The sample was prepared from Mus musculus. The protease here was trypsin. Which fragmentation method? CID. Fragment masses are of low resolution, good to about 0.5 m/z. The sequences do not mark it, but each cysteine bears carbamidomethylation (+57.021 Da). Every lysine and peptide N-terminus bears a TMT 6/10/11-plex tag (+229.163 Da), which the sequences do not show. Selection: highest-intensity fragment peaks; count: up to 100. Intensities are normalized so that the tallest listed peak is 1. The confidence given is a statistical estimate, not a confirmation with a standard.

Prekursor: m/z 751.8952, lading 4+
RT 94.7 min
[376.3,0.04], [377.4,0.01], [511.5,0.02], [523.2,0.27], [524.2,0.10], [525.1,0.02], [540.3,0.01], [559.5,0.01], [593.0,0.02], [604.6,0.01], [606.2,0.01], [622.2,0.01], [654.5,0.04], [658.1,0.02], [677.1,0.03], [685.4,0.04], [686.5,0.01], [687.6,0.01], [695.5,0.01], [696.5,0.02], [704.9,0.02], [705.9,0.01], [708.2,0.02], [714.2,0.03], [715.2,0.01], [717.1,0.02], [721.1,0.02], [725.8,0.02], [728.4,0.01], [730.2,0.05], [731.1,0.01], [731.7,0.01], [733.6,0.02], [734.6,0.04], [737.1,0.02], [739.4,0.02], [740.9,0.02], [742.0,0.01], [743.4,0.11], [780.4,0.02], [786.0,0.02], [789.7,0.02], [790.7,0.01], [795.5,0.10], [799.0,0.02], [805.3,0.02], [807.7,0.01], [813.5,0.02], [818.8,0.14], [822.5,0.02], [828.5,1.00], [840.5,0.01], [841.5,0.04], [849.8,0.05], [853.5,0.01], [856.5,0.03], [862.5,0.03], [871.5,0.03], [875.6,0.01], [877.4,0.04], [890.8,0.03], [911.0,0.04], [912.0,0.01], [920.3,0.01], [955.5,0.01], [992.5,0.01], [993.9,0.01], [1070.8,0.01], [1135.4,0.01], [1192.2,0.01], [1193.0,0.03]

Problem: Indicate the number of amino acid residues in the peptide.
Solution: 21 residues in total.

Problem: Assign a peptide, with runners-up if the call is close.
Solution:
1) SLDLFNCEVTNLNAYRENVFK (high, 99%)

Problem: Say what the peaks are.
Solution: 376.3 y1 | 523.2 y2 | 511.5 y6^2+ | 685.4 y9^2+ | 704.9 b10^2+ | 818.8 b12^2+ | 911.0 b14^2+ | 828.5 b19^3+ | 377.4 y1 M+1 | 524.2 y2 M+1